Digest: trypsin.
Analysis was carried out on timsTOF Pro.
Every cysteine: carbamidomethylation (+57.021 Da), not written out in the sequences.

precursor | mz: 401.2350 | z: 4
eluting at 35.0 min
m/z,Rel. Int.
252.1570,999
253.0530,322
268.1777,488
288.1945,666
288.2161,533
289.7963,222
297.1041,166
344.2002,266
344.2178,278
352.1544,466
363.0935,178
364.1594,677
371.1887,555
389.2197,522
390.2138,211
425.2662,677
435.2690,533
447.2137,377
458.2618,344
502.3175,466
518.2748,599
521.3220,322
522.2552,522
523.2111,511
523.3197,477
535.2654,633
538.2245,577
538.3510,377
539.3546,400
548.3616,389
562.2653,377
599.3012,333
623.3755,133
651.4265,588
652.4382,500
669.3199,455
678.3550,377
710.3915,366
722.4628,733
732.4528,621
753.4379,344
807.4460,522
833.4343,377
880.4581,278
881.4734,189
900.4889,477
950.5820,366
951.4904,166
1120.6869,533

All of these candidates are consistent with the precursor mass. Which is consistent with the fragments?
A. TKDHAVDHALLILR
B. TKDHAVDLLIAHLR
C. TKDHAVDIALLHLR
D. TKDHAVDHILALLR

C.

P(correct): 99%
Interpreted peaks: y3 425.2662, y4 538.3510, y5 651.4265, y6 722.4628, y8 950.5820, y10 1120.6869, y12^3 458.2618, b8 880.4581, b9 951.4904, y4-NH3 521.3220, b5-H2O 535.2654